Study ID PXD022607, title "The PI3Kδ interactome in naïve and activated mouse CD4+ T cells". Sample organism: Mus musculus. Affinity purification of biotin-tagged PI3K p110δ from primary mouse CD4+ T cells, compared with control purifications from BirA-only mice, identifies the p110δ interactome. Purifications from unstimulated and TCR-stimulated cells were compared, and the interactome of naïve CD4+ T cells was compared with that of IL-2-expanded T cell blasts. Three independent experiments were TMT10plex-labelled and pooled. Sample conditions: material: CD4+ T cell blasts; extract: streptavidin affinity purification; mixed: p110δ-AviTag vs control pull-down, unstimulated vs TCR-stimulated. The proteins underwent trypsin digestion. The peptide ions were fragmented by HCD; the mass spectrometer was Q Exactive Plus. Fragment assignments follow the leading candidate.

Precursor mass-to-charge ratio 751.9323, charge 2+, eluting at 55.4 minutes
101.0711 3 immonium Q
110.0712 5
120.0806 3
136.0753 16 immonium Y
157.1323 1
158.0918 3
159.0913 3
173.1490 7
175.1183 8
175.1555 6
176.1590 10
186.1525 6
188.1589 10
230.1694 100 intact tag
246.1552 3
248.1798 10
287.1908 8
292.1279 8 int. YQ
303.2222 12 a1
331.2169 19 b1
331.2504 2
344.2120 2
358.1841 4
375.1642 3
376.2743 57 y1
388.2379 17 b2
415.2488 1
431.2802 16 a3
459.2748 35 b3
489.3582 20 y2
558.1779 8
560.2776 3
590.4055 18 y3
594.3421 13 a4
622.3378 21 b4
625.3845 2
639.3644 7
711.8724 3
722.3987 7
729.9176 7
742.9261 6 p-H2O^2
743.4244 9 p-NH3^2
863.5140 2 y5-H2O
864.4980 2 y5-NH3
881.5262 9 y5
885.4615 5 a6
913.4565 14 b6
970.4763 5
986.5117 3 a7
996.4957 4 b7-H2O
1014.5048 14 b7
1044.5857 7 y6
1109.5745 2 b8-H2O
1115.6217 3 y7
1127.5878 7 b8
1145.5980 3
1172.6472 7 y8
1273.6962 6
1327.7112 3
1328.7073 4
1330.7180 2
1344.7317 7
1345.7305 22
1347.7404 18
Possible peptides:
1. [TMT6plex]-TGAYQYTIK[TMT6plex], secure, 99%
PTMs: a TMT 6/10/11-plex tag on the N-terminus and a TMT 6/10/11-plex tag on K9
Precursor error: -3.0 ppm
Explained intensity: 69%
Bond coverage: 7 of 8
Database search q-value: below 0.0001
From protein: Nuclear pore membrane glycoprotein 210 (Nup210, Q9QY81)
Protein positions: 469-477
Neutral mass: 1501.850 Da